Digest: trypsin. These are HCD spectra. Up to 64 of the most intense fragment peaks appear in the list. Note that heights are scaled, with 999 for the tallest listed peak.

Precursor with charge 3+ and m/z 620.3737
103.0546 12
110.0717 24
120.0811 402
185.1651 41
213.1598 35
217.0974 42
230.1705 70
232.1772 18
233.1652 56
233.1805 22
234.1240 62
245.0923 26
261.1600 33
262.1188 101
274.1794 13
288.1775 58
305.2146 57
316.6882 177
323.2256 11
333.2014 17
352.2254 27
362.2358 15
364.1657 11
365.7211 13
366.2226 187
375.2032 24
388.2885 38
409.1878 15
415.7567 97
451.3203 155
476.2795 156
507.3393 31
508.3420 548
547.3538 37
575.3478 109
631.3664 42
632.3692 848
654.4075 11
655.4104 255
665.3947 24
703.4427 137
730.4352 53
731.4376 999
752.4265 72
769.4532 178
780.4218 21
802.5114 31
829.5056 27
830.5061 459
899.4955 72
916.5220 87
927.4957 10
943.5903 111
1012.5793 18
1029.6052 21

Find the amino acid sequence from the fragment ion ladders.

The neutral mass of the precursor (m/z 620.3737, 3+) is 1858.099 Da.

y series read C-terminus first; origin at water plus a proton (19.018):
y1 451.3203: +432.3025 = K(+304.21)
y2 508.3420: +57.0217 = G
y3 655.4104: +147.0684 = F
y4 769.4532: +114.0428 = N
y5 916.5220: +147.0688 = F
y6 1029.6052: +113.0832 = L/I
Remainder from the last y ion to MH+: 829.50 = an unresolved gap

Beginning at a proton (1.007), read the b ions from the N-terminus:
b1 362.2358: +361.2285 = G with the terminal +304.21
b2 476.2795: +114.0437 = N
b3 575.3478: +99.0683 = V
b4 632.3692: +57.0214 = G
b5 731.4376: +99.0684 = V
b6 830.5061: +99.0685 = V
b7 943.5903: +113.0842 = L/I

The peptide comes out as [TMTpro]-GNVGVVLFNFGK[TMTpro], calculated mass 1858.096 Da. The steps do not tell L from I, so the letters chosen there are not shown by the ladders.

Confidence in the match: very high, 99%
Fragment ions:
  120.0811 imm(F)
  185.1651 VL-CO internal
  213.1598 VL internal
  233.1652 LF-CO internal
  234.1240 FN-CO internal
  261.1600 LF internal
  262.1188 FN internal
  305.2146 whole tag
  362.2358 b1
  375.2032 LFN internal
  409.1878 FNF internal
  451.3203 y1
  476.2795 b2
  508.3420 y2
  547.3538 a3
  575.3478 b3
  632.3692 b4
  655.4104 y3
  703.4427 a5
  731.4376 b5
  752.4265 y4-NH3
  769.4532 y4
  802.5114 a6
  830.5061 b6
  899.4955 y5-NH3
  916.5220 y5
  943.5903 b7
  1012.5793 y6-NH3
  1029.6052 y6